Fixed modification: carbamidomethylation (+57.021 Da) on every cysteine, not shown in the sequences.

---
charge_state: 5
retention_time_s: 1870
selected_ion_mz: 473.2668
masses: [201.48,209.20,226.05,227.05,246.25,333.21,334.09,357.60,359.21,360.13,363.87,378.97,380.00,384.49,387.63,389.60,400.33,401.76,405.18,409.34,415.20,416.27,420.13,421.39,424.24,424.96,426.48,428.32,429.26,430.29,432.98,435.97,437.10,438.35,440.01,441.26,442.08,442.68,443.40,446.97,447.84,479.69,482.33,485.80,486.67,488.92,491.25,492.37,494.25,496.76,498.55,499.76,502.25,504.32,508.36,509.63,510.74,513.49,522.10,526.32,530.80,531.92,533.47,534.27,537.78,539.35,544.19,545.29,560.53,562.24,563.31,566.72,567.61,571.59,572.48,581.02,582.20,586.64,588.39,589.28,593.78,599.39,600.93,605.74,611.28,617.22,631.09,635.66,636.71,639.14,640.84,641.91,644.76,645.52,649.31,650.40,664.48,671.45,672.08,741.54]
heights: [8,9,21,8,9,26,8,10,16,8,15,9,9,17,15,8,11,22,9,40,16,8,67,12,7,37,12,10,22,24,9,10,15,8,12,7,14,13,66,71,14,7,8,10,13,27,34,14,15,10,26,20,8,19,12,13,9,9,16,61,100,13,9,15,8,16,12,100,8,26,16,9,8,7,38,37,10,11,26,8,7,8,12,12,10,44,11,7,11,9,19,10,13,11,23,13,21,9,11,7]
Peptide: DKKAASESEKKAIKAKSAASSAR
Match probability: 0.99
Explained intensity: 27%
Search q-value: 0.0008
Protein's organism: Schizosaccharomyces pombe
Observed mass: 2361.298 Da
Order not shown by the fragments: D1-A4, S6-S8, E9-K10, A12-K16, S21-R23
Explained peaks:
* 246.25 = y2 or y5²⁺
* 333.21 = y3
* 409.34 = b8²⁺
* 420.13 = y4
* 443.40 = b4
* 491.25 = y5
* 492.37 = y5 isotope
* 537.78 = b10²⁺
* 545.29 = y11²⁺ or y16³⁺
* 562.24 = y6
* 581.02 = y12²⁺
* 617.22 = y18³⁺
* 649.31 = y7

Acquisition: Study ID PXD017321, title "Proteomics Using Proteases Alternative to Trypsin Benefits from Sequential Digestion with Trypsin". Material from Schizosaccharomyces pombe OY26 was analysed. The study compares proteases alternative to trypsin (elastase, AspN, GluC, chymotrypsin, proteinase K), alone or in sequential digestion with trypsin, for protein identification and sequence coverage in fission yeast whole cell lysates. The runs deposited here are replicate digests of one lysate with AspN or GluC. Conditions of this sample: strain: oy26; material: whole cell lysate; extract: in-gel digest with AspN. Proteins were proteolysed with Asp-N. Acquisition details: instrument LTQ Orbitrap Elite, fragmentation CID. The fragment scans are low resolution (about ±0.5 m/z).